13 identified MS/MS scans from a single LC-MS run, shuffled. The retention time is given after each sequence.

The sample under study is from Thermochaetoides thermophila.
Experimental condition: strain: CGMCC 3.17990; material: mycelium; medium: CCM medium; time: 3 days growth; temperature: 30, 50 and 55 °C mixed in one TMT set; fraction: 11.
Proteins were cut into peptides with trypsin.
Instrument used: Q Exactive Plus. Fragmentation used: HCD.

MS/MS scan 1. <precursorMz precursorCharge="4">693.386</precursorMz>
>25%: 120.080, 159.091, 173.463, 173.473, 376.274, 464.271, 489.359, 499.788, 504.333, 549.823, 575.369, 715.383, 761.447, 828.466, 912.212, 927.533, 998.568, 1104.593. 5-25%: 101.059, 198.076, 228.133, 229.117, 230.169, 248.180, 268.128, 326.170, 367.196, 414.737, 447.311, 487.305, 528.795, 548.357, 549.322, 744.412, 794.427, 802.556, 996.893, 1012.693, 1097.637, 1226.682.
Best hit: (tmt)-ALEGDLVAVELLDVDEVWAQK(tmt) (0.99)
Fragment annotation: y_1 +K(tmt) = 376.274 | y_2 +Q = 504.333 | y_3 +A = 575.369 | y_4 +W = 761.447 | y_7 +DEV = 1104.593 | b_5 = 715.383 | b_6 +L = 828.466 | b_7 +V = 927.533 | b_8 +A = 998.568 | b_9 +V = 1097.637 | b_10 +E = 1226.682 | y_2-NH3 = 487.305 | internal DL = 229.117 | immonium W = 159.091 | whole tag = 230.169
RT: 37.5 min

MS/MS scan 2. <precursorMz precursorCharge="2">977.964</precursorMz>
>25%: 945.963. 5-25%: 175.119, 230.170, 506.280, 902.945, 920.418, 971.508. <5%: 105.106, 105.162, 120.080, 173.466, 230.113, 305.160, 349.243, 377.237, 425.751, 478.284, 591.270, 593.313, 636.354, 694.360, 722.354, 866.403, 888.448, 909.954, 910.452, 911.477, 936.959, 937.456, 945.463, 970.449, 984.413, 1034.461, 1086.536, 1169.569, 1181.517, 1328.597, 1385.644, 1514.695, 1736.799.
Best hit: (tmt)-FESEM(ox)DNFFQLFR (0.99)
Fragment annotation: y_1 +R = 175.119 | y_7 = 971.508 | y_8 +D = 1086.536 | b_1 +(tmt)-F = 377.237 | b_2 +E = 506.280 | b_3 +S = 593.313 | b_4 +E = 722.354 | b_6 +M(ox)D = 984.413 | y_2-NH3 = 305.160 | y_9-CH4SO = 1169.569 | y_11-CH4SO = 1385.644 | y_12-CH4SO = 1514.695 | b_6-CH4SO = 920.418 | b_7-CH4SO = 1034.461 | b_9-CH4SO = 1328.597 | a_1 = 349.243 | a_2 = 478.284 | a_4 = 694.360 | parent-CH4SO 2+ = 945.963 | immonium F = 120.080 | whole tag = 230.170
RT: 34.4 min

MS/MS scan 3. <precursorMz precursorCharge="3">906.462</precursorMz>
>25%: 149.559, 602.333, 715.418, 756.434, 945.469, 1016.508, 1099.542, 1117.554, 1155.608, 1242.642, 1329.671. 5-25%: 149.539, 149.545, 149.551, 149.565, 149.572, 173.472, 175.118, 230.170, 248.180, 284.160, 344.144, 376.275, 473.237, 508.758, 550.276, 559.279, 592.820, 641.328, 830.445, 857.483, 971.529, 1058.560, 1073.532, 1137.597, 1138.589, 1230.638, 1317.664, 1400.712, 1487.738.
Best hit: (tmt)-ESGVLDDATLSASSPSNTPAAAASLR (0.99)
Fragment annotation: y_1 +R = 175.118 | y_8 = 756.434 | y_9 +T = 857.483 | y_10 +N = 971.529 | y_11 +S = 1058.560 | y_12 +P = 1155.608 | y_13 +S = 1242.642 | y_14 +S = 1329.671 | y_15 +A = 1400.712 | y_16 +S = 1487.738 | b_4 = 602.333 | b_5 +L = 715.418 | b_6 +D = 830.445 | b_7 +D = 945.469 | b_8 +A = 1016.508 | b_9 +T = 1117.554 | b_10 +L = 1230.638 | b_11 +S = 1317.664 | y_12-H2O = 1137.597 | y_12-NH3 = 1138.589 | b_9-H2O = 1099.542 | internal LDD = 344.144 | whole tag = 230.170
RT: 22.9 min

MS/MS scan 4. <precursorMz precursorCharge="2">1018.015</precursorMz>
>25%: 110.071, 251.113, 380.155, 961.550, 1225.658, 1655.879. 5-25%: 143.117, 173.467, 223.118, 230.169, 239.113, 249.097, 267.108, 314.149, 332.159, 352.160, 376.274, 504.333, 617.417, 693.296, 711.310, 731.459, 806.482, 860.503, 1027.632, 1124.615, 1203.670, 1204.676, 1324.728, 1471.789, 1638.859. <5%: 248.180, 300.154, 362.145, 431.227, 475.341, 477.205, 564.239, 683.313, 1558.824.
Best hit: (ac)-AHEPSFVTYTENLQK(tmt) (0.99)
Fragment annotation: y_1 +K(tmt) = 376.274 | y_2 +Q = 504.333 | y_3 +L = 617.417 | y_4 +N = 731.459 | y_5 +E = 860.503 | y_6 +T = 961.550 | y_7 +Y = 1124.615 | y_8 +T = 1225.658 | y_9 +V = 1324.728 | y_10 +F = 1471.789 | y_11 +S = 1558.824 | y_12 +P = 1655.879 | b_2 +(ac)-AH = 251.113 | b_3 +E = 380.155 | b_4 +P = 477.205 | b_5 +S = 564.239 | b_6 +F = 711.310 | y_12-NH3 = 1638.859 | b_3-H2O = 362.145 | b_6-H2O = 693.296 | a_2 = 223.118 | a_3 = 352.160 | a_6 = 683.313 | internal HE-CO = 239.113 | internal HE-H2O = 249.097 | internal HE = 267.108 | internal PSF-H2O = 314.149 | internal PSF = 332.159 | internal PSFV = 431.227 | immonium H = 110.071 | whole tag = 230.169
RT: 25.2 min

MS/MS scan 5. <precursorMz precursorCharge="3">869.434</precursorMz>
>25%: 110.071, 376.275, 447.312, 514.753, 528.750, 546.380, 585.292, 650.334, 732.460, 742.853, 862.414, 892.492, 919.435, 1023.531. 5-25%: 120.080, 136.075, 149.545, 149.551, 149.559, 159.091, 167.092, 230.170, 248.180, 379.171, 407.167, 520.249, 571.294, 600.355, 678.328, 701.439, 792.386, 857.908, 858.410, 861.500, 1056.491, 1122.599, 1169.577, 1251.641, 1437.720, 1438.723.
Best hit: (tmt)-SFADPDGHIWEVMC(cam)WVAK(tmt) (0.99)
Fragment annotation: y_1 +K(tmt) = 376.275 | y_2 +A = 447.312 | y_3 +V = 546.380 | y_4 +W = 732.460 | y_5 +C(cam) = 892.492 | y_6 +M = 1023.531 | y_7 +V = 1122.599 | y_8 +E = 1251.641 | y_9 +W = 1437.720 | b_4 = 650.334 | b_6 +PD = 862.414 | b_7 +G = 919.435 | b_8 +H = 1056.491 | b_8 2+ = 528.750 | b_9 +I = 1169.577 | b_9 2+ = 585.292 | b_10 2+ +W = 678.328 | b_11 2+ +E = 742.853 | b_12 2+ +V = 792.386 | b_13 2+ +M = 857.908 | internal PDGH = 407.167 | internal PDGHI = 520.249 | immonium H = 110.071 | immonium F = 120.080 | immonium W = 159.091 | whole tag = 230.170 | b_13 2+ M+1 = 858.410 | y_9 M+1 = 1438.723
RT: 34.1 min

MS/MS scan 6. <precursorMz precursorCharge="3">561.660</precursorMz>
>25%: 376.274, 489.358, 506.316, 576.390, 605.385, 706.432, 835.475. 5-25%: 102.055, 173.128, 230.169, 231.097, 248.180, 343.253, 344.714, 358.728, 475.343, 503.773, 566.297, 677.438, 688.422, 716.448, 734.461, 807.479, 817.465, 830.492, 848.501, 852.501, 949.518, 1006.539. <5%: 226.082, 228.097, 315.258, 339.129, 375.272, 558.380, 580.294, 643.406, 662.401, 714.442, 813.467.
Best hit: (tmt)-IYVTENGTSLK(tmt) (0.99)
Fragment annotation: y_1 +K(tmt) = 376.274 | y_2 +L = 489.358 | y_3 +S = 576.390 | y_4 +T = 677.438 | y_5 +G = 734.461 | y_6 +N = 848.501 | b_1 +(tmt)-I = 343.253 | b_2 +Y = 506.316 | b_3 +V = 605.385 | b_4 +T = 706.432 | b_5 +E = 835.475 | b_6 +N = 949.518 | b_7 +G = 1006.539 | y_3-H2O = 558.380 | y_5-H2O = 716.448 | y_5-H2O 2+ = 358.728 | y_6-H2O = 830.492 | b_4-H2O = 688.422 | b_5-H2O = 817.465 | a_1 = 315.258 | a_5 = 807.479 | internal TE = 231.097 | immonium E = 102.055 | whole tag = 230.169
RT: 21.5 min

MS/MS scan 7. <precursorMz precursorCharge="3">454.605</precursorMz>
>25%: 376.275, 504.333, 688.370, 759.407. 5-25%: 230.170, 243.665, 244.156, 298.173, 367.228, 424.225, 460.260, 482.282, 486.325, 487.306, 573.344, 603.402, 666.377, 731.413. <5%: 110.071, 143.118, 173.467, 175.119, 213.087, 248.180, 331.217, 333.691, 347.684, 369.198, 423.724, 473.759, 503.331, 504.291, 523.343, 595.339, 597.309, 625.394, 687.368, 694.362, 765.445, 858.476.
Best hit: (tmt)-TELDAVQK(tmt) (0.99)
Fragment annotation: y_1 +K(tmt) = 376.275 | y_2 +Q = 504.333 | y_3 +V = 603.402 | b_1 +(tmt)-T = 331.217 | b_2 +E = 460.260 | b_3 +L = 573.344 | b_4 +D = 688.370 | b_5 +A = 759.407 | b_6 +V = 858.476 | y_2-H2O = 486.325 | y_2-NH3 = 487.306 | y_2-NH3 2+ = 244.156 | a_5 = 731.413 | whole tag = 230.170
RT: 16.6 min

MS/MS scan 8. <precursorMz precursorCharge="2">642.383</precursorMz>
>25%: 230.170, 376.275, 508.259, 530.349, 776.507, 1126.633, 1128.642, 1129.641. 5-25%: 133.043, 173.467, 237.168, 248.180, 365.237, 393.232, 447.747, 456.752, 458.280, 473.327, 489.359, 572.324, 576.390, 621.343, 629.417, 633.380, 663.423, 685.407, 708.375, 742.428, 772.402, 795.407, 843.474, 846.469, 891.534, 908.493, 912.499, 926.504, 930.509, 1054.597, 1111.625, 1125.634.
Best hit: (tmt)-YDLSSLK(tmt) (0.99)
Fragment annotation: y_1 +K(tmt) = 376.275 | y_2 +L = 489.359 | y_3 +S = 576.390 | y_4 +S = 663.423 | y_5 +L = 776.507 | y_6 +D = 891.534 | b_1 +(tmt)-Y = 393.232 | b_2 +D = 508.259 | b_3 +L = 621.343 | b_4 +S = 708.375 | b_5 +S = 795.407 | b_6 +L = 908.493 | a_1 = 365.237 | parent-H2O 2+ = 633.380 | whole tag = 230.170
RT: 23.3 min

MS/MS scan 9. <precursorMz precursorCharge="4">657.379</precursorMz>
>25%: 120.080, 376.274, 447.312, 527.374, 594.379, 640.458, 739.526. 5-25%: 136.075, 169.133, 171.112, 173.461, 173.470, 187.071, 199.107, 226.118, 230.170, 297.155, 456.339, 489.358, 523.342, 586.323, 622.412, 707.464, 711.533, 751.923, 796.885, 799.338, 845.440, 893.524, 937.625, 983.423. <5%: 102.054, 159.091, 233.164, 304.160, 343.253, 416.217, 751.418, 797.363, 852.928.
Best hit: (tmt)-LLALVPTPQAC(cam)SGPVGELFAK(tmt) (0.99)
Fragment annotation: y_1 +K(tmt) = 376.274 | y_2 +A = 447.312 | y_3 +F = 594.379 | y_4 +L = 707.464 | y_6 +GE = 893.524 | y_14 2+ = 845.440 | b_1 +(tmt)-L = 343.253 | b_2 +L = 456.339 | b_3 +A = 527.374 | b_4 +L = 640.458 | b_5 +V = 739.526 | b_7 +PT = 937.625 | a_5 = 711.533 | internal PT-CO = 171.112 | internal GE = 187.071 | internal PT = 199.107 | internal PQ = 226.118 | internal PQA = 297.155 | immonium E = 102.054 | immonium F = 120.080 | whole tag = 230.170
RT: 34.9 min

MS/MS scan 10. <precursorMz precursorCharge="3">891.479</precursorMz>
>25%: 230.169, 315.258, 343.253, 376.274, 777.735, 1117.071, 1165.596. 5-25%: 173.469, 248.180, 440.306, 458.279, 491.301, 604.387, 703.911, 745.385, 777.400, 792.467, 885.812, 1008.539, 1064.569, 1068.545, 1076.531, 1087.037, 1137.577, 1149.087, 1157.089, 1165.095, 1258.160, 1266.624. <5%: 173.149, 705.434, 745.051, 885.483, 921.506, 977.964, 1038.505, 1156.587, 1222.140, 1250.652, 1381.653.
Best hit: (tmt)-LPPPK(tmt)NWDEESESTIDK(tmt) (0.99)
Fragment annotation: y_1 +K(tmt) = 376.274 | y_2 +D = 491.301 | y_3 +I = 604.387 | y_4 +T = 705.434 | y_5 +S = 792.467 | y_6 +E = 921.506 | y_7 +S = 1008.539 | y_8 +E = 1137.577 | y_9 +E = 1266.624 | y_10 +D = 1381.653 | y_14 2+ = 1068.545 | y_15 2+ +P = 1117.071 | y_15 3+ = 745.051 | y_16 2+ +P = 1165.596 | y_16 3+ = 777.400 | b_1 +(tmt)-L = 343.253 | b_2 +P = 440.306 | b_8 2+ = 703.911 | b_16 2+ = 1149.087 | y_16-H2O 2+ = 1156.587 | y_16-NH3 2+ = 1157.089 | a_1 = 315.258 | parent-H2O 3+ = 885.483 | parent-NH3 3+ = 885.812 | whole tag = 230.169 | y_15 3+ M+1 = 745.385 | y_16 3+ M+1 = 777.735
RT: 21.7 min

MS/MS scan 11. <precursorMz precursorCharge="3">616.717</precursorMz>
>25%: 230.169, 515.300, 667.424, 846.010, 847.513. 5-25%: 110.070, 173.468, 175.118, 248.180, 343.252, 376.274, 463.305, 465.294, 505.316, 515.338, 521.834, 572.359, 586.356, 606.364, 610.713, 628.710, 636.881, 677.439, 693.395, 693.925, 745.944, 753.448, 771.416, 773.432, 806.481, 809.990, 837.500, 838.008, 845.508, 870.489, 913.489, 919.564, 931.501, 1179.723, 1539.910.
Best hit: (tmt)-LGDGK(tmt)LETLSK(tmt) (0.99)
Fragment annotation: y_1 +K(tmt) = 376.274 | y_2 +S = 463.305 | y_4 +TL = 677.439 | y_5 +E = 806.481 | y_6 +L = 919.564 | y_8 2+ +GK(tmt) = 667.424 | y_10 2+ +GD = 753.448 | b_1 +(tmt)-L = 343.252 | b_3 +GD = 515.300 | b_5 2+ +GK(tmt) = 465.294 | b_6 2+ +L = 521.834 | b_7 2+ +E = 586.356 | b_8 2+ +T = 636.881 | parent-H2O 3+ = 610.713 | whole tag = 230.169
RT: 20.8 min

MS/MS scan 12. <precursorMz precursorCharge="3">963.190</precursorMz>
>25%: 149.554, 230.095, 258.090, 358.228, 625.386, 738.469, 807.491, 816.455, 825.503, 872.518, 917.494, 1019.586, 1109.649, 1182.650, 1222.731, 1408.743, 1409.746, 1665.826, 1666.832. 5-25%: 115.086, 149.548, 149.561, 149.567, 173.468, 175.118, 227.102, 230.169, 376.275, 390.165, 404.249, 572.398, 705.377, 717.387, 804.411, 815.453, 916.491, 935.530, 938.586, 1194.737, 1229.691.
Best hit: (tmt)-QPGLISLGGGLPC(cam)PEYFPISSLSLR (0.99)
Fragment annotation: y_1 +R = 175.118 | y_8 = 872.518 | y_9 +F = 1019.586 | y_10 +Y = 1182.650 | y_12 +PE = 1408.743 | y_14 +PC(cam) = 1665.826 | b_1 +(tmt)-Q = 358.228 | b_4 +PGL = 625.386 | b_5 +I = 738.469 | b_6 +S = 825.503 | b_7 +L = 938.586 | b_10 +GGG = 1109.649 | b_11 +L = 1222.731 | b_6-H2O = 807.491 | a_11 = 1194.737 | internal PE = 227.102 | internal PC(cam)-CO = 230.095 | internal PC(cam) = 258.090 | internal PEY = 390.165 | whole tag = 230.169 | y_12 M+1 = 1409.746 | y_14 M+1 = 1666.832
RT: 34.7 min

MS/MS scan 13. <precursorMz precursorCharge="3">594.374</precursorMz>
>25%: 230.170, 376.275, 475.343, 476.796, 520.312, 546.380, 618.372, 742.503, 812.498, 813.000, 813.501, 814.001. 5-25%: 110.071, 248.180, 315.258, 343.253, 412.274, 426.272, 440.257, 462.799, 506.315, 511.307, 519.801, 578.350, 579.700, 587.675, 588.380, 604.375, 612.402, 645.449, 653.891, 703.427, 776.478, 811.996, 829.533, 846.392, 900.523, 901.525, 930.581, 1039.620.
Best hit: (tmt)-TK(tmt)YTSPVAVK(tmt) (0.99)
Fragment annotation: y_1 +K(tmt) = 376.275 | y_2 +V = 475.343 | y_3 +A = 546.380 | y_4 +V = 645.449 | y_5 +P = 742.503 | y_6 +S = 829.533 | y_7 +T = 930.581 | b_3 2+ +(tmt)-TK(tmt)Y = 426.272 | b_4 2+ +T = 476.796 | b_5 +S = 1039.620 | b_5 2+ = 520.312 | b_7 2+ +PV = 618.372 | b_8 2+ +A = 653.891 | b_9 2+ +V = 703.427 | b_5-H2O 2+ = 511.307 | whole tag = 230.170
RT: 15.4 min